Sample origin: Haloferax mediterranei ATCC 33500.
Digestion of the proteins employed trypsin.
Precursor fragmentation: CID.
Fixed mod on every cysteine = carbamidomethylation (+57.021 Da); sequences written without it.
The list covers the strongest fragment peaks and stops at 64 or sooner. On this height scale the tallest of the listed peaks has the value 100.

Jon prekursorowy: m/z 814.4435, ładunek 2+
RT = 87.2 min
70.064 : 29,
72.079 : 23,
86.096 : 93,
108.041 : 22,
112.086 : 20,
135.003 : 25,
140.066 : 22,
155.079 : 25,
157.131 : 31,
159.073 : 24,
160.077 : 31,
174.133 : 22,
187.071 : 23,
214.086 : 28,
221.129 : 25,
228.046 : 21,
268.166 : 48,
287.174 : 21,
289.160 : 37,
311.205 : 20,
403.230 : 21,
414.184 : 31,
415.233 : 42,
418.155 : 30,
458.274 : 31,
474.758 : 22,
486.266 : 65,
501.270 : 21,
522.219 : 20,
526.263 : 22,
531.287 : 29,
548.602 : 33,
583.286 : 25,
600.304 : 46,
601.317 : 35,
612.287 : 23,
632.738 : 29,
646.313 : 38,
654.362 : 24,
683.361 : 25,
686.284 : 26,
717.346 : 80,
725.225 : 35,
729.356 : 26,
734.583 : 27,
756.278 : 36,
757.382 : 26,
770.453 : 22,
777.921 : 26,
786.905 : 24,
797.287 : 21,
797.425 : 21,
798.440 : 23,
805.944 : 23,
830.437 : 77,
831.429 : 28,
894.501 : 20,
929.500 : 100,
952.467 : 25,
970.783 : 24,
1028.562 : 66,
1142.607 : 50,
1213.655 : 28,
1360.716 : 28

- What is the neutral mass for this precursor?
  Subtract 1.00728 from the m/z and multiply the result by 2: 1626.872 Da.

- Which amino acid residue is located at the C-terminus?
  Residue: arginine (R).

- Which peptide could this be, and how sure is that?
  GPIFANVVLADEINR (0.99)

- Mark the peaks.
  70.064 imm(P); 72.079 imm(V); 86.096 imm(L/I); 112.086 imm(R-NH3); 155.079 b2; 187.071 internal AD; 268.166 b3; 289.160 y2; 415.233 b4; 458.274 a5; 486.266 b5; 531.287 y4; 583.286 b6-NH3; 600.304 b6; 646.313 y5; 717.346 y6; 770.453 a8; 798.440 b8; 805.944 precursor-NH3++; 830.437 y7; 894.501 b9-NH3; 929.500 y8; 1028.562 y9; 1142.607 y10; 1213.655 y11; 1360.716 y12

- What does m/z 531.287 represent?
  m/z 531.287 represents y4, namely the last 4 residues (EINR), charge 1+.

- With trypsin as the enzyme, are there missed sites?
  No missed cleavages.

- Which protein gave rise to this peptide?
  ATPase AAA (moxR4, I3R418), residues 140 to 154; the same sequence is also encoded elsewhere (other genes: 1).